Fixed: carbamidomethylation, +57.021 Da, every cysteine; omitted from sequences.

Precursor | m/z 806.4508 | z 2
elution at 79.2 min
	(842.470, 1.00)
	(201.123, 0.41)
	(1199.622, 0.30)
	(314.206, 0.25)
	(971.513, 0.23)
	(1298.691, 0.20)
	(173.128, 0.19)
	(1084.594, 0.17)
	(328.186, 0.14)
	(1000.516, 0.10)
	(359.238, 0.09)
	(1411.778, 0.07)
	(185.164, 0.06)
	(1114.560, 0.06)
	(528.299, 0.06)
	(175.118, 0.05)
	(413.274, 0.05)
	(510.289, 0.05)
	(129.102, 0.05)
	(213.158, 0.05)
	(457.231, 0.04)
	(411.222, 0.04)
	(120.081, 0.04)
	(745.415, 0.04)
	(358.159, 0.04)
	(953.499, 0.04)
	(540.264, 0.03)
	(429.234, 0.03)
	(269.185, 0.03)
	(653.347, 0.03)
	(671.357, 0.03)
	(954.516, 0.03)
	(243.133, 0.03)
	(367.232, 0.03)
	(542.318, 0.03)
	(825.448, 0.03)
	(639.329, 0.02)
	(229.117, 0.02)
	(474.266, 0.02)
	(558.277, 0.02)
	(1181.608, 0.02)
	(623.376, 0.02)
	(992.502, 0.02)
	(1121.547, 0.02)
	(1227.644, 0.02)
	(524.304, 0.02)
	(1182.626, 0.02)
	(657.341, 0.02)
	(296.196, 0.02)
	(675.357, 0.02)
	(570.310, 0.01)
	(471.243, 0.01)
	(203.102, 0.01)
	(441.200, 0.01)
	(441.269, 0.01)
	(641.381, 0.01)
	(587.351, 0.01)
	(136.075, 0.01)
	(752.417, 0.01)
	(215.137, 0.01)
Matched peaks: {"173.128": "a2", "175.118": "y1", "185.164": "int(VI-CO)", "201.123": "b2", "213.158": "int(VI)", "215.137": "int(TI)", "229.117": "int(DL)", "243.133": "int(LE)", "296.196": "b3-H2O", "314.206": "b3", "328.186": "int(IVD)", "358.159": "int(DLE)", "359.238": "y3", "413.274": "b4", "441.269": "int(IVDL)", "474.266": "y4", "510.289": "b5-H2O", "528.299": "b5", "587.351": "y5", "623.376": "b6-H2O", "641.381": "b6", "745.415": "y7", "752.417": "b7-H2O", "825.448": "y8-NH3", "842.470": "y8", "953.499": "y9-H2O", "971.513": "y9", "1084.594": "y10", "1181.608": "y11-H2O", "1199.622": "y11", "1298.691": "y12", "1411.778": "y13"}
Assignment: TVIVDLEPGTIDAIR
Confidence: high, 99%
PTMs: none; Calculated monoisotopic mass: 1610.8879 Da; Share of listed intensity explained: 82%; Backbone bonds with an ion: 11 of 14; Taxon: Nasonia vitripennis; Order not fixed by the main ion series: T1-V2, G9-T10, A13-I14

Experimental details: The origin of the sample is Nasonia vitripennis. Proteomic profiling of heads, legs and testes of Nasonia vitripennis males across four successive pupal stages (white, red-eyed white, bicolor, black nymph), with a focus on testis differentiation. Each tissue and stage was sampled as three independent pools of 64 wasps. Protease for the digest: trypsin. For these measurements the instrument was Q Exactive HF.